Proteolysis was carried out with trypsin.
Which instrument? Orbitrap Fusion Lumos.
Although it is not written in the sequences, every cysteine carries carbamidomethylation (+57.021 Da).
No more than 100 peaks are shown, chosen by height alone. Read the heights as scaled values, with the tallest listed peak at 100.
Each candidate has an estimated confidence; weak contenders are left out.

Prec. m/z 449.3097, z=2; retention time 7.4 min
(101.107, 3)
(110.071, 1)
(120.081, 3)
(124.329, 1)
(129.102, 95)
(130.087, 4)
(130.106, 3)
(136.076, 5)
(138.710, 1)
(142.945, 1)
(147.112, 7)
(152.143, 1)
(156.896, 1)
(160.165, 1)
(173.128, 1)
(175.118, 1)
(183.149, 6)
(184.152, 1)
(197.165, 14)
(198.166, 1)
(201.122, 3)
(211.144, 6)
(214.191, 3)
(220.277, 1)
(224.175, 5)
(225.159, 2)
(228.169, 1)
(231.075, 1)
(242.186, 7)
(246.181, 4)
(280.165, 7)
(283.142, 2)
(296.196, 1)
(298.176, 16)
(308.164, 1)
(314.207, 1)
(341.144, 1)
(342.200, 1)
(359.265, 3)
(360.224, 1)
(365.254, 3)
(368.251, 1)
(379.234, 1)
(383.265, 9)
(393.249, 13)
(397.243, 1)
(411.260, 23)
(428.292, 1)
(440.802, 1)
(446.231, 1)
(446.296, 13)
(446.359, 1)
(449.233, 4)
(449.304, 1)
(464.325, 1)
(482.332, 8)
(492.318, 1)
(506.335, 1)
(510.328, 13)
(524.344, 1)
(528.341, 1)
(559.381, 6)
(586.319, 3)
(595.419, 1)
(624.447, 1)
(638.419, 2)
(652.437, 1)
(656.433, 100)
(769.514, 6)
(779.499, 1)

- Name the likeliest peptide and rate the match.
  1. KIPLSLVK (very high, 99%)

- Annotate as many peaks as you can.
  a1 = 101.107, y1-H2O = 129.102, y1-NH3 = 130.087, y1-H2O M+1 = 130.106, y1 = 147.112, internal LS-CO = 173.128, internal IP-CO = 183.149, internal IP-CO M+1 = 184.152, internal LS = 201.122, internal IP = 211.144, a2 = 214.191, b2-H2O = 224.175, b2-NH3 = 225.159, y2-H2O = 228.169, b2 = 242.186, y2 = 246.181, internal PLS-H2O = 280.165, internal LSL-H2O = 296.196, internal PLS = 298.176, internal LSL = 314.207, y3 = 359.265, internal IPLS = 411.260, y4 = 446.296, internal PLSLV = 510.328, y5 = 559.381, a6 = 624.447, y6-H2O = 638.419, b6 = 652.437, y6 = 656.433, y7 = 769.514

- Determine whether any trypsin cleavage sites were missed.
  Total missed: 1 (after K1).

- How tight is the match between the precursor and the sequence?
  Calculation gives m/z 449.3102, hence an error of -1.2 ppm.